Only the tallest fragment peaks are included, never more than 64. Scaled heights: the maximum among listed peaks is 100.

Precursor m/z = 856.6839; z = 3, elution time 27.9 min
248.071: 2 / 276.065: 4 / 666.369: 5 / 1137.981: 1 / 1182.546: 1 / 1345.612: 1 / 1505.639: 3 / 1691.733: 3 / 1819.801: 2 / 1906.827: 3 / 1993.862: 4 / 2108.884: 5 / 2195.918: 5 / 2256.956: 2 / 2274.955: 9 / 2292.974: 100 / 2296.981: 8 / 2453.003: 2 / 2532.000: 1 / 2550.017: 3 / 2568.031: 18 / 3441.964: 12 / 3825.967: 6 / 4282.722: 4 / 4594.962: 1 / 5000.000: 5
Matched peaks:
666.369 y6
1182.546 y10
1345.612 y11 +Y
1505.639 y12 +C[+57.0215]
1691.733 y14 +SV
1819.801 y15 +Q
1906.827 y16 +S
1993.862 y17 +S
2108.884 y18 +D
2195.918 y19 +S
2292.974 y20 +P
2453.003 y21 +C[+57.0215]
276.065 b2 +DC[+57.0215]
2274.955 y20-H2O
1137.981 y20-H2O(2+)
248.071 a2
2568.031 parent
Ranked matches:
#1 DC[+57.0215]PSDSSQSVC[+57.0215]YNC[+57.0215]NQPGHISR	50%
#2 DC[+57.0215]PSDSSQSVC[+57.0215]YNC[+57.0215]NQPGHLSR	50%
The I/L forms fit the peaks equally well.

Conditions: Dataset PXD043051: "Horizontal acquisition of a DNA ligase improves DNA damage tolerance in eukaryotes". The sample was obtained from Adineta vaga. Experimental condition: material: whole animal soluble protein extract. The enzyme used for digestion was trypsin. The instrument in this experiment was timsTOF Pro.